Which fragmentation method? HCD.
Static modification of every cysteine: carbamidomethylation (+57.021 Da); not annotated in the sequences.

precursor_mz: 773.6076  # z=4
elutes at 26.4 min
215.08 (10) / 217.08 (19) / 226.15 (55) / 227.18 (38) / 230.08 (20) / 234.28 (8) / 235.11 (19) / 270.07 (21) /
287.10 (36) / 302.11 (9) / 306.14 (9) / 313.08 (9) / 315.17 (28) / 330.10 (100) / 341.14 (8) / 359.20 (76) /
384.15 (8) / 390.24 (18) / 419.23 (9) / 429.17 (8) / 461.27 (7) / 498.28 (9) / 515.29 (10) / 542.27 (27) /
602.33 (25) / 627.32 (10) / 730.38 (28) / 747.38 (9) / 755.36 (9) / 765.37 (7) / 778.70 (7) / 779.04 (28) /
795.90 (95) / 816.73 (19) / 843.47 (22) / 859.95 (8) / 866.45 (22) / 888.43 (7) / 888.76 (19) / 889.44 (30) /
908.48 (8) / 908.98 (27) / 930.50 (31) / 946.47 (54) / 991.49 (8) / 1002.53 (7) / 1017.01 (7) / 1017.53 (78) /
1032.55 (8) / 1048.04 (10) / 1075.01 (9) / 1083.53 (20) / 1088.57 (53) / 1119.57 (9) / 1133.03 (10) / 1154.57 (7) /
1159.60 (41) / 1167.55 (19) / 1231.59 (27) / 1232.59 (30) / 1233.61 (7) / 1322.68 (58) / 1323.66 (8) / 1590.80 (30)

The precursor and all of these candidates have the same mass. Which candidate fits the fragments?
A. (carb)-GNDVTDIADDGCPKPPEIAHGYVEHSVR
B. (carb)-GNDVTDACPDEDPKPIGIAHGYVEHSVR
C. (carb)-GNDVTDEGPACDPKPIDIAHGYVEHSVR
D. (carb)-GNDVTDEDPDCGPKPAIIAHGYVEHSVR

The answer is A, (carb)-GNDVTDIADDGCPKPPEIAHGYVEHSVR.

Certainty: 99%
Annotation:
y4: 498.28
y5: 627.32
y7: 889.44
y8: 946.47
y9: 1083.53
y9++: 542.27
y10: 1154.57
y13++: 747.38
y14: 1590.80
y14++: 795.90
y15++: 859.95
y16++: 908.48
y18++: 1017.01
y21++: 1167.55
y21+++: 778.70
y24+++: 888.43
b2: 215.08
b3: 330.10
b4: 429.17
b3-NH3: 313.08
a3: 302.11
y24+++ iso1: 888.76